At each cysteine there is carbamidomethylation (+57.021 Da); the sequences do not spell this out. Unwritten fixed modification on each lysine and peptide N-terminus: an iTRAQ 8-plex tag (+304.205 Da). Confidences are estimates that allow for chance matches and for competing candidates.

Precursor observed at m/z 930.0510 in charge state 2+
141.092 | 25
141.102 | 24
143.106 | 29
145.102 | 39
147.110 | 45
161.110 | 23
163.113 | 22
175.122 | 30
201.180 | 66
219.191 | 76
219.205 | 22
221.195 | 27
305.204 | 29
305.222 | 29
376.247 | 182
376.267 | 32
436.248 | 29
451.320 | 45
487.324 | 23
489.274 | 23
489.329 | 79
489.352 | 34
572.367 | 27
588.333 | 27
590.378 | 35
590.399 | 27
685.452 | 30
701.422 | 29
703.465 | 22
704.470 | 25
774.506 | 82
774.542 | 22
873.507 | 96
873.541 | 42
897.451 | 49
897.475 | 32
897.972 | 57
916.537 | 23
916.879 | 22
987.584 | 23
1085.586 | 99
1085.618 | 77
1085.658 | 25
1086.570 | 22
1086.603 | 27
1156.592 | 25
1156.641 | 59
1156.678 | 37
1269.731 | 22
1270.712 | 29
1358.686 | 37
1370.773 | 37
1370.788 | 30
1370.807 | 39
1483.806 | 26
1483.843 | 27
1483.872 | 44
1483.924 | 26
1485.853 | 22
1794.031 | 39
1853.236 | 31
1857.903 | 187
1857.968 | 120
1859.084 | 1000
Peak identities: y1 175.122, y5 489.274, y6 588.333, y7 701.422, y9 873.507, y11 1085.586, y12 1156.641, y13 1269.731, y14 1370.773, y15 1483.843, b1 376.247, b2 489.329, b3 590.378, b4 703.465, b5 774.506, b11 1370.807, b3-H2O 572.367, b4-H2O 685.452, prec 1859.084
Suggested sequence: AITLAPN[Deamidated]ATIVAVGSR
Confidence: 98%
Could also be: none in contention
Formula: C75[13C]7H143N22[15N]O25 | Monoisotopic mass: 1858.0831 Da | Explained intensity: 53% | Observed mass: 1858.087 Da

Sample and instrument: Taxonomy: Arachis hypogaea. The enzyme used for digestion was trypsin. MS instrument: TripleTOF 5600.